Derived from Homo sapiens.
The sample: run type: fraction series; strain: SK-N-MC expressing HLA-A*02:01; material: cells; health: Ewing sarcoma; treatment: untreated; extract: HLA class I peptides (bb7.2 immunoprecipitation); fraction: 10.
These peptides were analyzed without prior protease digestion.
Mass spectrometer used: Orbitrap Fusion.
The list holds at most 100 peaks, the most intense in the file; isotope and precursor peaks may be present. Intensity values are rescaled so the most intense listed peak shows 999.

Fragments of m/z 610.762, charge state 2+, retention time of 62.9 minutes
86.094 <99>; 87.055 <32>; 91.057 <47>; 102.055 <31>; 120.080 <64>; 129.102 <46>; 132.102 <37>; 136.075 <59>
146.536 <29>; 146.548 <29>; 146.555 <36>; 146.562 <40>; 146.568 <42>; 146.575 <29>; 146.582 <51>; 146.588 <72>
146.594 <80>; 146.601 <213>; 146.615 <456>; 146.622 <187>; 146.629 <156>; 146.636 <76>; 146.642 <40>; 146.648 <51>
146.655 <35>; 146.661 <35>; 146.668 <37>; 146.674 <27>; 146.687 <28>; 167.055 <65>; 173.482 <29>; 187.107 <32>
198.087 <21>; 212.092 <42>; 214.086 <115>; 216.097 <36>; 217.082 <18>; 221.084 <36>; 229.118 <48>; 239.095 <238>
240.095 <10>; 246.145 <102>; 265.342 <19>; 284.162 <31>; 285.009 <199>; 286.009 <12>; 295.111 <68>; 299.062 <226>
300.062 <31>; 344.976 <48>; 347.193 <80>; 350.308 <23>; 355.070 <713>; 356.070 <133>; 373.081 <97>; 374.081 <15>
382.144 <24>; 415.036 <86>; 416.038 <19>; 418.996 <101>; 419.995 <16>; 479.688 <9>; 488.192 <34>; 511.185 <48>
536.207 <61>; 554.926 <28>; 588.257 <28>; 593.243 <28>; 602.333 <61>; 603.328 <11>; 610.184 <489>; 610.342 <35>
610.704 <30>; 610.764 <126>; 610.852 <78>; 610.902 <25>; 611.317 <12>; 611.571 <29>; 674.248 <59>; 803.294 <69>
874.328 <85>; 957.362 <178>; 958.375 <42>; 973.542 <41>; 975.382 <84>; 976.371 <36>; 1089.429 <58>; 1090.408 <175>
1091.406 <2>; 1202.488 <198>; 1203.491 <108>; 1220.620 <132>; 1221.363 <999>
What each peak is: 132.10 [y1]; 246.15 [y2]; 347.19 [y3]; 295.11 [b2]; 382.14 [b3]; 511.19 [b4]; 674.25 [b5]; 803.29 [b6]; 874.33 [b7]; 975.38 [b8]; 1089.43 [b9]; 229.12 [y2-NH3]; 957.36 [b8-H2O]; 610.76 [p^2]; 86.09 [L/I immonium]; 87.06 [N immonium]; 102.06 [E immonium]; 120.08 [F immonium]; 136.08 [Y immonium]
First choice: FM[+15.9949]SEYEATNL
Confidence in the match: 99%
PTMs: oxidation on M2
Formula: C53H77N11O20S
Bonds covered: 8 of 9
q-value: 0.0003
Protein: Protein virilizer homolog (VIRMA, Q69YN4)
Species: Homo sapiens